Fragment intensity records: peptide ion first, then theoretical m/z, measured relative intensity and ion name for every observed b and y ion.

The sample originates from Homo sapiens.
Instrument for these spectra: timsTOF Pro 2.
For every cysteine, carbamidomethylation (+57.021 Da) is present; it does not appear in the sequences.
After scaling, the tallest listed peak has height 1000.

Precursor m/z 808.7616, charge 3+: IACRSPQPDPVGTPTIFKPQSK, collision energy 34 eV
459.256;710[y4+] 513.245;819[b9++]
523.306;1000[y9++] 561.772;942[b10++]
587.351;623[y5+] 611.306;638[b11++]
639.817;659[b12++] 690.340;753[b13++]
700.401;964[y13++] 734.420;884[y6+]
806.441;667[y15++] 813.404;565[b7+]
845.933;761[b16++] 1025.483;652[b9+]
1045.604;457[y9+] 1120.578;848[y20++]
1203.673;398[y11+] 1399.794;72[y13+]

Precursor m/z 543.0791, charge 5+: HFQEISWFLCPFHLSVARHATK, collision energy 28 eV
319.198;567[y3+] 413.193;738[b3+]
491.793;879[y9++] 542.236;1000[b4+]
560.323;681[y10++] 612.358;503[y5+]
655.320;319[b5+] 682.383;667[y12++]
723.337;390[b11++] 762.399;730[y13++]
892.475;674[y15++] 1029.031;873[y17++]

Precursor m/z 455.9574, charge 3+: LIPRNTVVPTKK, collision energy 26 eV
227.175;34[b2+] 237.158;49[y4++]
275.208;88[y2+] 376.255;63[y3+]
473.308;177[y4+] 521.822;61[y9++]
570.348;1000[y10++] 572.377;90[y5+]
626.890;52[y11++] 671.445;38[y6+]
695.420;70[b6+] 772.493;19[y7+]
794.488;162[b7+] 886.536;44[y8+]
893.557;38[b8+] 1042.637;15[y9+]

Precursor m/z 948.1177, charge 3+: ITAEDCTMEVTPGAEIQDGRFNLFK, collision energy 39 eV
530.246;595[b5+] 690.276;893[b6+]
791.324;314[b7+] 796.415;843[y14++]
846.939;331[y15++] 881.499;421[y7+]
896.473;1000[y16++] 960.994;760[y17++]
1026.515;901[y18++] 1077.038;264[y19++]
1150.475;521[b10+] 1157.054;843[y20++]
1214.567;744[y21++] 1251.523;488[b11+]
1279.089;686[y22++] 1314.607;322[y23++]

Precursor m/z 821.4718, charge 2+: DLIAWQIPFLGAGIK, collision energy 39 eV
229.118;585[b2+] 317.218;521[y3+]
342.202;440[b3+] 388.255;215[y4+]
413.239;469[b4+] 445.277;273[y5+]
558.361;309[y6+] 599.319;604[b5+]
705.429;238[y7+] 727.377;84[b6+]
802.482;1000[y8+] 840.461;215[b7+]
915.566;434[y9+] 1043.625;543[y10+]
1197.667;215[b10+] 1229.704;277[y11+]
1300.741;486[y12+]

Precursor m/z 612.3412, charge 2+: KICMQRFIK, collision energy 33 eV
242.186;583[b2+] 563.366;322[y4+]
661.316;296[b5+] 691.425;539[y5+]
817.417;400[b6+] 822.465;809[y6+]
964.486;365[b7+] 982.496;1000[y7+]
1077.570;209[b8+] 1095.580;817[y8+]

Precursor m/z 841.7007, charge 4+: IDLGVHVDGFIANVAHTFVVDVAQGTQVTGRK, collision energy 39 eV
229.118;104[b2+] 303.214;144[y2+]
342.202;136[b3+] 344.709;155[y6++]
360.235;320[y3+] 395.233;35[y7++]
399.224;263[b4+] 423.743;377[y8++]
461.283;292[y4+] 487.773;412[y9++]
498.292;325[b5+] 523.291;741[y10++]
527.272;233[b10++] 560.352;456[y5+]
572.825;349[y11++] 583.814;224[b11++]
619.332;197[b12++] 630.339;202[y12++]
635.351;484[b6+] 676.354;593[b13++]
679.873;390[y13++] 688.410;361[y6+]
725.888;219[b14++] 729.407;147[y14++]
734.420;222[b7+] 761.407;99[b15++]
789.458;434[y7+] 802.941;159[y15++]
829.936;202[b16++] 846.479;1000[y8+]
849.446;197[b8+] 853.465;259[y16++]
880.460;39[b17++] 906.468;213[b9+]
921.995;757[y17++] 953.994;243[b18++]
957.513;677[y18++] 974.538;809[y9+]
1003.528;637[b19++] 1007.047;172[y19++]
1045.575;192[y10+] 1053.062;84[b20++]
1053.536;301[b10+] 1064.069;189[y20++]
1099.587;144[y21++] 1110.576;423[b21++]
1144.643;90[y11+] 1160.110;483[b22++]
1166.620;235[b11+] 1195.629;449[b23++]
1237.658;129[b12+] 1258.174;99[y24++]
1259.658;98[b24++] 1259.670;79[y12+]
1288.169;91[b25++] 1315.688;121[y25++]
1338.693;132[b26++] 1351.700;162[b13+]
1358.739;101[y13+] 1365.222;115[y26++]
1402.722;112[b27++] 1450.769;93[b14+]
1457.807;117[y14+] 1521.806;137[b15+]

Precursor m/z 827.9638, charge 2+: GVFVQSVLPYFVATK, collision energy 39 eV
248.160;236[y2+] 304.166;553[b3+]
319.198;282[y3+] 403.234;204[b4+]
418.266;352[y4+] 531.293;461[b5+]
565.334;391[y5+] 618.325;222[b6+]
717.393;370[b7+] 728.398;394[y6+]
825.451;549[y7+] 830.477;380[b8+]
938.535;831[y8+] 1037.603;497[y9+]
1124.635;433[y10+] 1237.662;356[b11+]
1252.694;1000[y11+] 1351.762;268[y12+]

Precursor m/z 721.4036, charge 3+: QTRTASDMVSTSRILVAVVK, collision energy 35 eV
246.181;408[y2+] 760.358;739[b7+]
824.428;704[b15++] 873.962;972[b16++]
891.399;570[b8+] 909.481;1000[b17++]
959.015;451[b18++] 990.467;92[b9+]
1008.549;958[b19++] 1017.572;761[y19++]
1077.499;373[b10+]

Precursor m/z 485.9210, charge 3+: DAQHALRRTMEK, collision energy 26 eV
452.189;293[b4+] 474.760;502[b8++]
502.787;653[y8++] 508.244;369[y4+]
523.226;316[b5+] 571.317;1000[y9++]
635.346;622[y10++] 655.325;502[b11++]
664.345;453[y5+] 670.864;551[y11++]

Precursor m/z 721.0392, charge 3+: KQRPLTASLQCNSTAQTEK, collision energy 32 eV
377.203;170[y3+] 441.761;445[b8++]
498.303;605[b9++] 562.333;1000[b10++]
677.346;350[y6+] 699.370;385[b12++]
764.378;235[y7+] 878.421;60[y8+]
995.600;300[b9+] 1038.452;455[y9+]

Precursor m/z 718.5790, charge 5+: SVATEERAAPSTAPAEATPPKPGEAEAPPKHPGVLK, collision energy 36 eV
359.193;643[b4+] 486.803;1000[y9++]
506.757;347[b10++] 513.340;275[y5+]
600.796;492[b12++] 650.398;321[y6+]
715.394;78[y14++] 720.360;596[b15++]
773.379;689[b7+] 827.967;378[y16++]
844.416;534[b8+] 875.546;508[y8+]
876.494;673[y17++] 915.453;425[b9+]
925.020;461[y18++] 972.599;259[y9+]
1011.063;461[y20++] 1043.636;389[y10+]
1075.584;570[y21++] 1099.538;544[b11+]
1111.102;534[y22++] 1159.629;446[y23++]
1271.623;181[b13+] 1273.622;135[b26++]
1526.833;181[y15+]

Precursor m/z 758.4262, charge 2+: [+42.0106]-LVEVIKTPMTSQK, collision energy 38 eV
275.171;971[y2+] 362.203;856[y3+]
463.251;914[y4+] 691.344;875[y6+]
792.392;1000[y7+] 920.487;490[y8+]
1033.571;808[y9+] 1132.639;279[y10+]
1261.682;606[y11+]